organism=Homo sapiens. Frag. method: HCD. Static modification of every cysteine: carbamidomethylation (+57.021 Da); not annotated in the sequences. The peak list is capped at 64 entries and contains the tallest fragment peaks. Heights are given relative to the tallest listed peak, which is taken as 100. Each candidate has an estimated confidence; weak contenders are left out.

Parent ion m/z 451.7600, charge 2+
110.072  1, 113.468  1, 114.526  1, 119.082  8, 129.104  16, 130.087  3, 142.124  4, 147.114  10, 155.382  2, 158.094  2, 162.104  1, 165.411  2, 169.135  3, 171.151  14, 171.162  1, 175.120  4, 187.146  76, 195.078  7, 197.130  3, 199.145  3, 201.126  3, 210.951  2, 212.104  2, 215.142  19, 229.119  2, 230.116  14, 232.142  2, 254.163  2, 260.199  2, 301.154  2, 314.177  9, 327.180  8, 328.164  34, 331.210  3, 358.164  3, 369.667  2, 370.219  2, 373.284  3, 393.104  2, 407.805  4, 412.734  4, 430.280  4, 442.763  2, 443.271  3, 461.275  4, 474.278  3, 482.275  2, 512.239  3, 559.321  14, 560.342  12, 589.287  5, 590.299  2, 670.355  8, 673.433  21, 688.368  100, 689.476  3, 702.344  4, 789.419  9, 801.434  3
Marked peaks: 175.120 y1 +R | 430.280 y3 +VR | 559.321 y4 +E | 688.368 y5 +E | 789.419 y6 +T | 215.142 b2 +LT | 158.094 y1-NH3 | 670.355 y5-H2O | 197.130 b2-H2O | 187.146 a2 | 229.119 internal EV
Shortlist:
  LTEEVRR, strong
Modified residues: none
Elemental formula: C37H67N13O13
Matched intensity: 49%
Observed mass: 901.505 Da